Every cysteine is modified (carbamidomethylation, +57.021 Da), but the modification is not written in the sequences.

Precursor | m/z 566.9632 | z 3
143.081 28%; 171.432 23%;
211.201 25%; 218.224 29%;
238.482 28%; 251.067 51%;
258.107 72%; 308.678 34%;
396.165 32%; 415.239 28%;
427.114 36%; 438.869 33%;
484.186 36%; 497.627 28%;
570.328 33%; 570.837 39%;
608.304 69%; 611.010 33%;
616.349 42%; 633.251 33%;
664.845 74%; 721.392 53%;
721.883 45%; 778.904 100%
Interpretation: AADLIEQNLDPTRRS (0.90)
Molecular formula: C70H119N23O26; Error: -1.1 ppm; Backbone bonds with an ion: 5 of 14; Precursor neutral mass: 1697.868 Da; Order not fixed by the main ion series: E6-D10, P11-S15
Assigned peaks:
mz,ion
143.081,b2
258.107,b3
308.678,y5²⁺
608.304,y10²⁺
616.349,y5
664.845,y11²⁺
721.392,y12²⁺
778.904,y13²⁺

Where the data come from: Organism: Mycolicibacterium smegmatis. Sample conditions: material: cells; genotype: wild type (untagged); time: exponential phase (6 h); medium: Middlebrook 7H9 with 0.2% glycerol and 0.05% Tween 80; extract: anti-FLAG immunoprecipitation eluate. The protease used was trypsin. The fragmentation method was HCD, and the measurements were made on Orbitrap Fusion Lumos.